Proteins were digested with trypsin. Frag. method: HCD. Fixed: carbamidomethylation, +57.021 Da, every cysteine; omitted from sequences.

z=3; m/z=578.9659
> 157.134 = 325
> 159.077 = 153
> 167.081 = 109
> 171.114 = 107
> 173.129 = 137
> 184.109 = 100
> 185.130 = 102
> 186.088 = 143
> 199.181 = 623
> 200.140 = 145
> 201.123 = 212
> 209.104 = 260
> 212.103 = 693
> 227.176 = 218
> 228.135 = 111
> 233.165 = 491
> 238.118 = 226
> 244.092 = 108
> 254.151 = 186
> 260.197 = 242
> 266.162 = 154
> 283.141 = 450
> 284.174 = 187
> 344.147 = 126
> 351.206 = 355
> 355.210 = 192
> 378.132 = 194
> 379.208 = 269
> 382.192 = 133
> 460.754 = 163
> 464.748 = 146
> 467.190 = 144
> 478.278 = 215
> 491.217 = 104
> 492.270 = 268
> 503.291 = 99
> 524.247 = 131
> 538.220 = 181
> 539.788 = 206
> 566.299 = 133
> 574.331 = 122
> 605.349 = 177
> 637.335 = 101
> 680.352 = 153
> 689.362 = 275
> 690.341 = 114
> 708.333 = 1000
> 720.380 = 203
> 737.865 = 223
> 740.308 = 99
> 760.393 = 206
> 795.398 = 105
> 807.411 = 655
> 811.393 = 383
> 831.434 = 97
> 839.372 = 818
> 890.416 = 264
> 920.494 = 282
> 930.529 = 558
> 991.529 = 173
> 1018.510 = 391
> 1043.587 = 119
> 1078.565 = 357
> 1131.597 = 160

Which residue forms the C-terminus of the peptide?
Lysine, symbol K.

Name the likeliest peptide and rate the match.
{"LFDDIIKEENEEIK": "very strong"}

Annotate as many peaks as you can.
260.197 -> y2; 890.416 -> y7; 1018.510 -> y8; 1131.597 -> y9; 566.299 -> y9^2; 680.352 -> y11^2; 737.865 -> y12^2; 811.393 -> y13^2; 491.217 -> b4; 233.165 -> a2

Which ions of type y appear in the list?
y2, y7, y8, y9, y11, y12 and y13.

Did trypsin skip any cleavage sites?
Yes; the enzyme missed 1, after K7.

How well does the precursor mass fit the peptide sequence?
m/z (calc) = 578.9647; error = +2.0 ppm.

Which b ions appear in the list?
b4.